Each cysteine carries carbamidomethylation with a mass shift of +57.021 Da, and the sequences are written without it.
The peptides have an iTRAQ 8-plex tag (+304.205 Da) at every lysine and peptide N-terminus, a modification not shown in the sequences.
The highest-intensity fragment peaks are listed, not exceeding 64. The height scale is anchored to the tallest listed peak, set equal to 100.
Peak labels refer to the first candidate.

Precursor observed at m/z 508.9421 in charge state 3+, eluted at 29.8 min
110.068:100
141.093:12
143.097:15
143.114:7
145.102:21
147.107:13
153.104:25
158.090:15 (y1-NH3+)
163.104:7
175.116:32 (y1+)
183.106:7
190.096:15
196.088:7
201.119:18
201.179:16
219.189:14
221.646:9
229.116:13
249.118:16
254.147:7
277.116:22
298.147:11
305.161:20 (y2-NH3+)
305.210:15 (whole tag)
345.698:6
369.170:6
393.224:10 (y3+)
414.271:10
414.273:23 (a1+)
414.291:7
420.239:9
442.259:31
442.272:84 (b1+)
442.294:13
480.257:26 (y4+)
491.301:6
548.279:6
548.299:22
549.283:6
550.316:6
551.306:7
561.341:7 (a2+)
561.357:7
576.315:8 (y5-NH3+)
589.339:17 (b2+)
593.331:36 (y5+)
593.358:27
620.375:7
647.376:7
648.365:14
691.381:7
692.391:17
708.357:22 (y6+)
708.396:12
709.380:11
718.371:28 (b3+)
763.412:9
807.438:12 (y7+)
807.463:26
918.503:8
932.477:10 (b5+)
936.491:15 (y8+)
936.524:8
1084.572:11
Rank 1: HFEVDLSAFR (near certain)
Intensity explained: 36%; Protein: Delta(24)-sterol reductase (Ahy_B03g067855, A0A445A7Z2); Residues: 106-115; Organism: Arachis hypogaea; Order not fixed by the main ion series: A8-F9

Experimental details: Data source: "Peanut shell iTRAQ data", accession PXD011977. Sample organism: Arachis hypogaea. Sample conditions: run type: fraction series; material: shell; extract: high-pH reversed-phase peptide fraction; itraq channels: mixed treatment conditions. Digestion protease: trypsin. Instrument for these spectra: TripleTOF 5600.